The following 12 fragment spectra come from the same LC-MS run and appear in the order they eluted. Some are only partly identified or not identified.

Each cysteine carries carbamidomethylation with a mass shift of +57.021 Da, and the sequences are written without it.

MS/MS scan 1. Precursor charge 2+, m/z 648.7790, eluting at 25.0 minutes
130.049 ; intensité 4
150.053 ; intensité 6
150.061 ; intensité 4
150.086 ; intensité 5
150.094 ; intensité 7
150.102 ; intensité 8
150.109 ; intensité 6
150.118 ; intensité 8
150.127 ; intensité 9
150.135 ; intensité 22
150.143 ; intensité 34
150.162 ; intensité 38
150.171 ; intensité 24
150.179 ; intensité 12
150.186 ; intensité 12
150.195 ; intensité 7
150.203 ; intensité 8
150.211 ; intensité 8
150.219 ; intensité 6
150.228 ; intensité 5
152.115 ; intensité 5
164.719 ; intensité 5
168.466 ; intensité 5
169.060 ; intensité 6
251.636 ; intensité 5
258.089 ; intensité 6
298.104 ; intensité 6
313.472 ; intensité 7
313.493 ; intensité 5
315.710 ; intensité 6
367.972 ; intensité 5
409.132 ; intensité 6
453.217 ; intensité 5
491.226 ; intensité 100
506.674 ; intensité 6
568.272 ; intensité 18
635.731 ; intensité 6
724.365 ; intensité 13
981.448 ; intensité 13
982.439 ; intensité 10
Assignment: EGEPCGVYTER - more likely than not
Neutral mass: 1295.543 Da
Fragment annotation: 491.226 = y8^2; 568.272 = y4; 724.365 = y6; 981.448 = y8; 298.104 = b3-18; 169.060 = b2-18

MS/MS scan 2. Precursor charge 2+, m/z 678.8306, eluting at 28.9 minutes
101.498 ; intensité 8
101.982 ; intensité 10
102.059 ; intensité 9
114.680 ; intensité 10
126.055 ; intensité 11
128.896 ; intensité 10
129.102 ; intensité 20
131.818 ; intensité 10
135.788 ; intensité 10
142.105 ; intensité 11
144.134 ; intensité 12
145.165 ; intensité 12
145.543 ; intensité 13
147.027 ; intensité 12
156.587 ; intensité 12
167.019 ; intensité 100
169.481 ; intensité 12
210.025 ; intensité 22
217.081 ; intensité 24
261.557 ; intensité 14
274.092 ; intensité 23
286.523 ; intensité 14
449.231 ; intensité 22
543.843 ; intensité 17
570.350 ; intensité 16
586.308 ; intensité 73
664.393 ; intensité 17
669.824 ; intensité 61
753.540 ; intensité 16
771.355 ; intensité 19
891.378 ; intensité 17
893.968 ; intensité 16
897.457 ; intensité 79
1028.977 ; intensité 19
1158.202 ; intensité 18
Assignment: EDSKPVDPQWR - less likely
Neutral mass: 1355.647 Da
Fragment annotation: 897.457 = y7; 586.308 = y4; 669.824 = precursor-18^2; 217.081 = a2; 449.231 = y7^2; 771.355 = b7

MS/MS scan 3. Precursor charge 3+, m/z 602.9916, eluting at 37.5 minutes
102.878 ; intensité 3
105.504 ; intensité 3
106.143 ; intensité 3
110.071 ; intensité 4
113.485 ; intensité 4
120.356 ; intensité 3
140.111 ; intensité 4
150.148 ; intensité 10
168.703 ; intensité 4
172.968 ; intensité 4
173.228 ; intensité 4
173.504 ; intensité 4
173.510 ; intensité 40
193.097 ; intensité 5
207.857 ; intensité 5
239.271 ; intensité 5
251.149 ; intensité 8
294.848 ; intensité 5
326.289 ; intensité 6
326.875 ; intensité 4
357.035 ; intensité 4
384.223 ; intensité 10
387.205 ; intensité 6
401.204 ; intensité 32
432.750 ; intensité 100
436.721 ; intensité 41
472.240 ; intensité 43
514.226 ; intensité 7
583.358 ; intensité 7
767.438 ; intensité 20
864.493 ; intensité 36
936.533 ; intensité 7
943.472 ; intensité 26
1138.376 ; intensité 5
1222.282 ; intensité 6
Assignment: HLQEVGHAAPPSPPLTR - highly likely
Precursor error: -0.4 ppm; Bonds covered: 6 of 16; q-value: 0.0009; Neutral mass: 1805.953 Da
Fragment annotation: 432.750 = y8^2; 472.240 = b9^2; 436.721 = b8^2; 864.493 = y8; 401.204 = b7^2; 943.472 = b9; 767.438 = y7; 384.223 = y7^2; 251.149 = b2; 583.358 = y5; 110.071 = Imm-H

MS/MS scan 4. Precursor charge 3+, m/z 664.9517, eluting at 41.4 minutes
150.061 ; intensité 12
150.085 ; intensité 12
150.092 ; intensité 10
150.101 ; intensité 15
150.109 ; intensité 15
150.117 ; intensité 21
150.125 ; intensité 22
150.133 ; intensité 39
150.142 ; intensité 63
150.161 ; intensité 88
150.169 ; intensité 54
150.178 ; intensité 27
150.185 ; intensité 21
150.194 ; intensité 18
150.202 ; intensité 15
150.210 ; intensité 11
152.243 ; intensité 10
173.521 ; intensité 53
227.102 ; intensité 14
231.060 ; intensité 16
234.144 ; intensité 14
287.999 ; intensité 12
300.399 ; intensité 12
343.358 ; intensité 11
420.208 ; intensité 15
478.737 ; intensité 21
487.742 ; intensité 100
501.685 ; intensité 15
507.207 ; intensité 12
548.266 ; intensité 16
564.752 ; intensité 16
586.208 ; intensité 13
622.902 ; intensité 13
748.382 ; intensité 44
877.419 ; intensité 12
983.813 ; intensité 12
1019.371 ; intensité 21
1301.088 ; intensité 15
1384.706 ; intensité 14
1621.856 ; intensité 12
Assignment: DDSNHSFTDPESLQGESK - highly likely
Precursor error: -0.6 ppm; Bonds covered: 7 of 17; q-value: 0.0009; Neutral mass: 1991.833 Da
Fragment annotation: 487.742 = y9^2; 748.382 = y7; 1019.371 = b9; 478.737 = y9-18^2; 548.266 = y5; 231.060 = b2; 420.208 = y4; 234.144 = y2; 877.419 = y8

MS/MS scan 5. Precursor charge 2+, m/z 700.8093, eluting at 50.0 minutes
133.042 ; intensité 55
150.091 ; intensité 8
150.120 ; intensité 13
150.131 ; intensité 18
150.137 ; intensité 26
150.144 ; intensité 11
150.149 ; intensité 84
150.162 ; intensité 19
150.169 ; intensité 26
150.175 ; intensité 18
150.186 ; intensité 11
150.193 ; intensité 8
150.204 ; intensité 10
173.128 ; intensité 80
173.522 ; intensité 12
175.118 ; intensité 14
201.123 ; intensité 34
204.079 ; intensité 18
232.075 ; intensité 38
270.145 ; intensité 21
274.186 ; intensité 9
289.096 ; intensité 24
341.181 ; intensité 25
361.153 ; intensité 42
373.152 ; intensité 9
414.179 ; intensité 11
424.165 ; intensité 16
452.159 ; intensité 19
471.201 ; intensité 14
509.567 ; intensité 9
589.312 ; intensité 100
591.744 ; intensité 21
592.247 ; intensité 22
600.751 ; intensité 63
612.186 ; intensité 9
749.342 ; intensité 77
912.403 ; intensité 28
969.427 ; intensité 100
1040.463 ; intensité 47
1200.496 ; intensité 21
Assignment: SICAGYCPSMVR - almost certain
Precursor error: -0.4 ppm; Bonds covered: 8 of 11; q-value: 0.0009; Neutral mass: 1399.604 Da
Fragment annotation: 969.427 = y8; 589.312 = y5; 173.128 = a2; 749.342 = y6; 600.751 = y10^2; 133.042 = Imm-C(cam); 1040.463 = y9; 361.153 = b3; 232.075 = CA internal; 201.123 = b2; 912.403 = y7; 289.096 = CAG internal; 592.247 = y10-18^2+i; 1200.496 = y10; 591.744 = y10-18^2; 452.159 = CAGY internal; 204.079 = CA-28 internal; 471.201 = b5-18; 175.118 = y1; 414.179 = b4-18; 274.186 = y2

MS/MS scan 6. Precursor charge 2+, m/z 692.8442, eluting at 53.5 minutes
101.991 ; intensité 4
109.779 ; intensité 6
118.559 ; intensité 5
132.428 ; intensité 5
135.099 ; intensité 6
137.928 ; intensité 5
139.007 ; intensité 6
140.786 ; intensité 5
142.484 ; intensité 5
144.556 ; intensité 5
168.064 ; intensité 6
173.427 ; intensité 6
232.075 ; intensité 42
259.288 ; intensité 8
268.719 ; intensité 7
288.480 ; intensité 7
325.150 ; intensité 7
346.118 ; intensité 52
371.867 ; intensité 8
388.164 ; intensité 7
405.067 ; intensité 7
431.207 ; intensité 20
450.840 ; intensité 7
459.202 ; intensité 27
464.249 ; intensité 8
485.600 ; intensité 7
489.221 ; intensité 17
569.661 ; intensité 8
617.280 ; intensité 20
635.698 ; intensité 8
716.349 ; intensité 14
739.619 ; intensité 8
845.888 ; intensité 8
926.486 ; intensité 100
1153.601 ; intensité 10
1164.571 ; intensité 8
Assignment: ACNLPIVQGPCR - almost certain
Precursor error: -0.9 ppm; Bonds covered: 6 of 11; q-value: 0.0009; Neutral mass: 1383.674 Da
Fragment annotation: 926.486 = y8; 346.118 = b3; 232.075 = b2; 459.202 = b4; 431.207 = a4; 617.280 = y5; 489.221 = y4; 716.349 = y6; 388.164 = CNL internal

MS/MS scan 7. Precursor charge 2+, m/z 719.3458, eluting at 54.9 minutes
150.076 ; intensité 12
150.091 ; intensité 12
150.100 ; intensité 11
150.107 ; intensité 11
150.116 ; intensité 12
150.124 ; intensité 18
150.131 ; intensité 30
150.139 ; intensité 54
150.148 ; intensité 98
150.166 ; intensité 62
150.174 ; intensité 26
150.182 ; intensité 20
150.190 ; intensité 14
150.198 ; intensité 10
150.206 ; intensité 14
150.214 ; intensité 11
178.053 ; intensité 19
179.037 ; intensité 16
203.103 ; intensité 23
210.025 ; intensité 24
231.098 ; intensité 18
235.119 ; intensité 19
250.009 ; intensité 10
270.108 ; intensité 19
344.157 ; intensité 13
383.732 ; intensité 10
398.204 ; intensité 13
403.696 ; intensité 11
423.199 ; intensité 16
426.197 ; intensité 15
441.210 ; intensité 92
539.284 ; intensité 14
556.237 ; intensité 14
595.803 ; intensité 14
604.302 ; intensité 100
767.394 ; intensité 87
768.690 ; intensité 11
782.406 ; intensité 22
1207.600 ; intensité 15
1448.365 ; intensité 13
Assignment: TEPGDGVLLDPHST - highly likely
Precursor error: -0.9 ppm; Bonds covered: 5 of 13; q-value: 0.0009; Neutral mass: 1436.677 Da
Fragment annotation: 604.302 = y12^2; 441.210 = y4; 203.103 = a2; 782.406 = y7; 270.108 = PGD internal; 231.098 = b2; 423.199 = y4-18; 1207.600 = y12; 426.197 = PGDGV internal; 539.284 = PGDGVL internal; 556.237 = y5; 344.157 = y3

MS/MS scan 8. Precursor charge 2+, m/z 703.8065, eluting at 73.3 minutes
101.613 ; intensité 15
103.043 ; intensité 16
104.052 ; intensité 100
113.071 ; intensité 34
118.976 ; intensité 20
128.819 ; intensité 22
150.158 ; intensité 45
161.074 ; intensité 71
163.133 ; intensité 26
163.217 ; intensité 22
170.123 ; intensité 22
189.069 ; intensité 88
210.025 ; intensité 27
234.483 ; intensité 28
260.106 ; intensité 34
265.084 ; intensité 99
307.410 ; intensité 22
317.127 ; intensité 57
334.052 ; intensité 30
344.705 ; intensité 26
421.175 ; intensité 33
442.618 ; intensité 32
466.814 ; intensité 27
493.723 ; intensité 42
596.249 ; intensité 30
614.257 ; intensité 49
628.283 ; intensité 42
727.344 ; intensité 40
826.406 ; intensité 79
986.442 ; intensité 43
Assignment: EFHEAIVCVGMD - highly likely
Precursor error: -1.5 ppm; Bonds covered: 5 of 11; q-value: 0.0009; Neutral mass: 1405.598 Da
Fragment annotation: 104.052 = Imm-M; 265.084 = y2; 189.069 = GM internal; 826.406 = b7; 161.074 = GM-28 internal; 317.127 = CVG internal; 614.257 = b5; 986.442 = b8; 493.723 = b8^2; 628.283 = b11-18^2; 727.344 = b6; 260.106 = VC internal; 421.175 = y4; 596.249 = b5-18

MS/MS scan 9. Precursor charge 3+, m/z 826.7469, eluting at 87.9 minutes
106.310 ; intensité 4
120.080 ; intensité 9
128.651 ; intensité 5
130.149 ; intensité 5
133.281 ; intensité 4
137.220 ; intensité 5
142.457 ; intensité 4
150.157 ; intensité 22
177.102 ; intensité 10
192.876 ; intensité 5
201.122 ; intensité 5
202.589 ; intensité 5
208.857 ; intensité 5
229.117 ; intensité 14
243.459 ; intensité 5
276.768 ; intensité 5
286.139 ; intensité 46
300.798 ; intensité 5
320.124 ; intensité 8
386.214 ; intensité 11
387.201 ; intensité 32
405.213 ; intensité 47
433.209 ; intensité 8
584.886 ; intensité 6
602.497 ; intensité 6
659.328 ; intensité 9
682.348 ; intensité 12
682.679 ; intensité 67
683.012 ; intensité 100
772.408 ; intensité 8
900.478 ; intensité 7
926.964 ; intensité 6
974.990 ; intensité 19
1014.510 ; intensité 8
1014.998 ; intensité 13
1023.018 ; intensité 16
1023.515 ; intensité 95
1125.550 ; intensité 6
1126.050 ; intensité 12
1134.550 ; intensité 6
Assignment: LDGFPPGRPSPN(+0.98)NLDQICLPNR - about even; LDGFPPGRPSPNN(+0.98)LDQICLPNR - less likely
Localization is not certain.
Neutral mass: 2477.219 Da
Fragment annotation (first sequence): 1023.515 = y18^2; 405.213 = a4; 286.139 = b3; 974.990 = y17^2; 229.117 = b2; 1014.998 = y18-17^2; 1126.050 = y20^2+i; 386.214 = y3; 120.080 = Imm-F; 659.328 = y5; 320.124 = DGF internal; 772.408 = y6; 1014.510 = y18-18^2; 433.209 = b4; 900.478 = y7; 1125.550 = y20^2; 201.122 = a2

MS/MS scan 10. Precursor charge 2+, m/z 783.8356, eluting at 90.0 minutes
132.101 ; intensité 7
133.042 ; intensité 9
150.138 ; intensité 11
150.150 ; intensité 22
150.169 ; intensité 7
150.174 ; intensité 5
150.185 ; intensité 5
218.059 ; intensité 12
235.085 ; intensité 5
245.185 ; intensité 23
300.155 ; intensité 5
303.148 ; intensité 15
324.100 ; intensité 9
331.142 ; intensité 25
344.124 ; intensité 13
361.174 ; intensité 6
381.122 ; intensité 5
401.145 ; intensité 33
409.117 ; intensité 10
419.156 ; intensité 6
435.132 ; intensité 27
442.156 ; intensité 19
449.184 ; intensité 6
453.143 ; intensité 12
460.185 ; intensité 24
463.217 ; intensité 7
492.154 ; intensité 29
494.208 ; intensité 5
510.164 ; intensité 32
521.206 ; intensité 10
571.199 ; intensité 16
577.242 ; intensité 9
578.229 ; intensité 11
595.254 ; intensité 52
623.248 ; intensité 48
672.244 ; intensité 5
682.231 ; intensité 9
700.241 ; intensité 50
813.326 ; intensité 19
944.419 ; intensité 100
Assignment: EYCGIPGDGDEELL - highly likely
Precursor error: +0.7 ppm; Bonds covered: 5 of 13; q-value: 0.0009; Neutral mass: 1565.657 Da
Fragment annotation: 944.419 = y9; 595.254 = a5; 623.248 = b5; 510.164 = b4; 492.154 = b4-18; 435.132 = b3-18; 331.142 = CGI internal; 245.185 = y2; 442.156 = PGDGD internal; 571.199 = PGDGDE internal; 453.143 = b3; 133.042 = Imm-C(cam); 132.101 = y1; 494.208 = YCGI internal; 381.122 = YCG internal

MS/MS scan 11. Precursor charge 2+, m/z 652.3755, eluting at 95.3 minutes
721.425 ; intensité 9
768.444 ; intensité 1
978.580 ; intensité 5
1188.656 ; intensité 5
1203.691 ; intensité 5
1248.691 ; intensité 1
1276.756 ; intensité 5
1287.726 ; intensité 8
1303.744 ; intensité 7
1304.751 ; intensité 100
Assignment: VMPAALPAIPQPV - about even
Neutral mass: 1302.736 Da
Fragment annotation: 721.425 = y7; 1303.744 = precursor

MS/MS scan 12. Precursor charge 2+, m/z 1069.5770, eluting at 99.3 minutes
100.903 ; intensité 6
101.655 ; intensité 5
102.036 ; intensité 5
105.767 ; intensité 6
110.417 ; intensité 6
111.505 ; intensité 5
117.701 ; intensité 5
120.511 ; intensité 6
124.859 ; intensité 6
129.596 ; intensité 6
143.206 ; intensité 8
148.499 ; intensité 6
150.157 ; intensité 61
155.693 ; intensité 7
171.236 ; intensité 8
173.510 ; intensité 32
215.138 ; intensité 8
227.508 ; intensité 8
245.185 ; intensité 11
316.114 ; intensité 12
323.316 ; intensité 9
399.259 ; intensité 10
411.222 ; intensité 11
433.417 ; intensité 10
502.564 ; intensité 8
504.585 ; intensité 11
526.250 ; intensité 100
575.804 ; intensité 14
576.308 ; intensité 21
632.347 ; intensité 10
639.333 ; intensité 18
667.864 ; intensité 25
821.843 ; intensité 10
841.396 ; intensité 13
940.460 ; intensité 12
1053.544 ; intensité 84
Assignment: VPTADLEDVLPLAEDITTIL - about even
Neutral mass: 2137.139 Da
Fragment annotation: 526.250 = PLAED internal; 1053.544 = b10; 639.333 = PLAEDI internal; 841.396 = b8; 316.114 = AED internal; 940.460 = b9; 245.185 = y2; 411.222 = PLAE internal

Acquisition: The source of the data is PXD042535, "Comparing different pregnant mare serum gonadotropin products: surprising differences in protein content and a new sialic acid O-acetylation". The analysed material came from Equus caballus. 50 µg of each product digested by modified FASP (3K MWCO filter, DTT reduction, iodoacetamide alkylation) with trypsin or GluC for 16 h, C18 ZipTip desalting; LC-MS/MS on Q Exactive. Sample details: material: pregnant mare serum gonadotropin product; product: company C. Protein digestion was performed with trypsin. Note that the instrument was Q Exactive.